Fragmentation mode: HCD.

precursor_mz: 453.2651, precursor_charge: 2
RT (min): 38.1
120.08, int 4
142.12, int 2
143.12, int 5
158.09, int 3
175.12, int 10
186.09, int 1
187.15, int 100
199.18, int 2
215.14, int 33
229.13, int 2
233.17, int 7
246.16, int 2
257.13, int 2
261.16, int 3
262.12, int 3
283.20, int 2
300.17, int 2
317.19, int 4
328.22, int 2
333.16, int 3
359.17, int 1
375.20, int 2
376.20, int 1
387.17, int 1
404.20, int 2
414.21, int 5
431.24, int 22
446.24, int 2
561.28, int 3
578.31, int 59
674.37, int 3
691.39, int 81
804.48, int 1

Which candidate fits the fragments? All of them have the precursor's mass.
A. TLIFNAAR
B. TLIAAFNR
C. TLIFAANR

Option A.

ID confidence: 0.99
Identified fragments:
175.12: y1
246.16: y2
317.19: y3
431.24: y4
578.31: y5
691.39: y6
804.48: y7
215.14: b2
328.22: b3
158.09: y1-17
229.13: y2-17
300.17: y3-17
414.21: y4-17
561.28: y5-17
674.37: y6-17
187.15: a2
186.09: internal NA
233.17: internal IF-28
257.13: internal NAA
261.16: internal IF
262.12: internal FN
333.16: internal FNA
375.20: internal IFN
404.20: internal FNAA
446.24: internal IFNA
120.08: Imm-F